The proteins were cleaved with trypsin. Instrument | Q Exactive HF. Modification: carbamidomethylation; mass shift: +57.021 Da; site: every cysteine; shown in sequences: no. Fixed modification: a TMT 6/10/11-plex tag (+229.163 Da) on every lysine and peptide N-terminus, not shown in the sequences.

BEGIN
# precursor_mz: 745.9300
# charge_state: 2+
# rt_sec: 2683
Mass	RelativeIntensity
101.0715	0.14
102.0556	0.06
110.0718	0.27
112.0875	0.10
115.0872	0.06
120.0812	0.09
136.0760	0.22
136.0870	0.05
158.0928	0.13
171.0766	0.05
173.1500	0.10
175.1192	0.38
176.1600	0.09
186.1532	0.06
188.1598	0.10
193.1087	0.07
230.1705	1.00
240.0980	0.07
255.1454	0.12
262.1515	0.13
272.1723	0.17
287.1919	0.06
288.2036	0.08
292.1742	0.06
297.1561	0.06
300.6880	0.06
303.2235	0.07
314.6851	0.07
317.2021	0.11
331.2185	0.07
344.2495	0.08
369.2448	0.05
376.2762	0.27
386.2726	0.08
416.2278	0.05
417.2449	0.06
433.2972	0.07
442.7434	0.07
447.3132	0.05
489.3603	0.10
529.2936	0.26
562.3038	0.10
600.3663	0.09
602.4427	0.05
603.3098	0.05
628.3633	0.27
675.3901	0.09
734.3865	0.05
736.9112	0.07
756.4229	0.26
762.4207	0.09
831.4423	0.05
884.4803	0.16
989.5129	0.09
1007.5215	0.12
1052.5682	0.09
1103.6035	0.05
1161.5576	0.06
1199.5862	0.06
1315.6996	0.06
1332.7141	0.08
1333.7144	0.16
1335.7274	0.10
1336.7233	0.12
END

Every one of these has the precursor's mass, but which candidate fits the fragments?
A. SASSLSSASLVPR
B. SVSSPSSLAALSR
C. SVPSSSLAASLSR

Choice A, SASSLSSASLVPR. Matching the b and y ions to the spectrum gives 8 for A, 3 for B and 4 for C.

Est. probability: 0.90
Annotation: {"175.12": "y1+", "272.17": "y2+", "1103.60": "y11+", "317.20": "b1+", "562.30": "b4+", "675.39": "b5+", "762.42": "b6+", "1007.52": "b9+", "158.09": "y1-NH3+", "255.15": "y2-NH3+", "831.44": "b7-H2O+", "989.51": "b9-H2O+", "736.91": "precursor-H2O++", "112.09": "imm R-NH3", "230.17": "tag ion"}